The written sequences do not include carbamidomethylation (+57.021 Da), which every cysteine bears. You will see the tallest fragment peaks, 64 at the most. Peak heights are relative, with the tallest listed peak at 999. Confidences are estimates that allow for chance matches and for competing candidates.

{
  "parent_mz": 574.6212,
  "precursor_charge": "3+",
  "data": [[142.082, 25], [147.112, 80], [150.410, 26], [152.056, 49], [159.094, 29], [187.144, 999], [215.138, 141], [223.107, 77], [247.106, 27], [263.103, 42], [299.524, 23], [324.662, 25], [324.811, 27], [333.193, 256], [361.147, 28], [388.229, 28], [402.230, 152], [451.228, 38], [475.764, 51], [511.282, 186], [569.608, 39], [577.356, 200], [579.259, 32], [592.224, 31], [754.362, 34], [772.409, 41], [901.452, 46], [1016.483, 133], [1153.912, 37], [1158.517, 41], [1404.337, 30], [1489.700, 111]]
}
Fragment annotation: y1 147.11, y2 333.19, y6 772.41, y7 901.45, y7++ 451.23, y8 1016.48, y12++ 754.36, b2 215.14, y12-H2O 1489.70, a2 187.14, imm W 159.09
Suggested sequence: TIQSYIDEARPDWK
P(correct): 90%
Mods: none | Monoisotopic mass: 1720.8420 Da | Error: -0.2 ppm | Cleavages seen: 6 of 13 | Protein match: Arginyl-tRNA--protein transferase 1 (ate-1, P90914) | Protein's organism: Caenorhabditis elegans | Neutral mass: 1720.842 Da

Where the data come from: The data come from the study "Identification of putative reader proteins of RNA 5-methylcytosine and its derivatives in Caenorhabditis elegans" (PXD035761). Taxon: Caenorhabditis elegans. Experimental condition: material: whole worm lysate, RNA bait pulldown; time: gravid adult; medium: NGM plates with E. coli HB101. Peptides were generated by digestion with trypsin. The measurements were made on Q Exactive. Peaks come from MaxQuant's processed lists, in which most multiply charged fragments are given as 1+.